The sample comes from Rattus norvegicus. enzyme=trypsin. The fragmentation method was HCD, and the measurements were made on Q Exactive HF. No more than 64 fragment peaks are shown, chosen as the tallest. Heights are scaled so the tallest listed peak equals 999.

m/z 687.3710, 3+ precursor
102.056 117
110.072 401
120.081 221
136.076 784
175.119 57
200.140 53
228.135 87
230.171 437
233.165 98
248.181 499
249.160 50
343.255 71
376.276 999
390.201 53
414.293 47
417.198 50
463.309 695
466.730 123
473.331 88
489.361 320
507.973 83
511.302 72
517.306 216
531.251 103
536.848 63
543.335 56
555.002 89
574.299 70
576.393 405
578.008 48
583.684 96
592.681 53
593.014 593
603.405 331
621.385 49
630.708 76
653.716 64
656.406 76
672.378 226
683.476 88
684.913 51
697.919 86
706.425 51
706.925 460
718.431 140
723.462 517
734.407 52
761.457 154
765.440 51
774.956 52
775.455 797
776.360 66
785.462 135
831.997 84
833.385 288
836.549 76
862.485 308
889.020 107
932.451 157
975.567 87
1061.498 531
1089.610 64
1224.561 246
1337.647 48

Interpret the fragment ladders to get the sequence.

Precursor at m/z 687.3710 and 3+, hence neutral mass 2059.091 Da.

y series from the C-terminal end, starting value H2O + H+ (19.018):
y1 376.276: +357.258 = K(+229.16)
y2 463.309: +87.033 = S
y3 576.393: +113.084 = L/I
y4 723.462: +147.069 = F
y5 836.549: +113.087 = L/I
Step from the last y ion to MH+: 1223.55 = an unassigned stretch

b series read N-terminus first; origin at a proton (1.007):
b? 574.299: +573.292 = an unassigned stretch
b? 776.360: +202.061 = tentatively A + M, or D + S, order unknown
b? 833.385: +57.025 = G
b? 932.451: +99.066 = V
b? 1061.498: +129.047 = E
b? 1224.561: +163.063 = Y
b? 1337.647: +113.086 = L/I

Reading, N- to C-terminus: <gap 573.292><gap 202.061>GVEYLFLSK[TMT6plex] (unresolved stretches are given as masses). Each L may be isoleucine.

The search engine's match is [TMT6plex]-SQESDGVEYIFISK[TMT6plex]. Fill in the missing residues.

- [TMT6plex]-SQE: calculated 573.296, observed 573.292
- SD: calculated 202.059, observed 202.061
Whole peptide: calculated 2059.088 Da, measured 2059.091.

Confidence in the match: near certain, 99%
Fragment matches:
- 376.28: y1+
- 136.08: immonium Y
- 463.31: y2+
- 1061.50: b8+
- 723.46: y4+
- 230.17: tag ion
- 576.39: y3+
- 833.39: b6+
- 1224.56: b9+
- 120.08: immonium F
- 932.45: b7+
- 102.06: immonium E
- 836.55: y5+
- 574.30: b3+
- 776.36: b5+
- 1337.65: b10+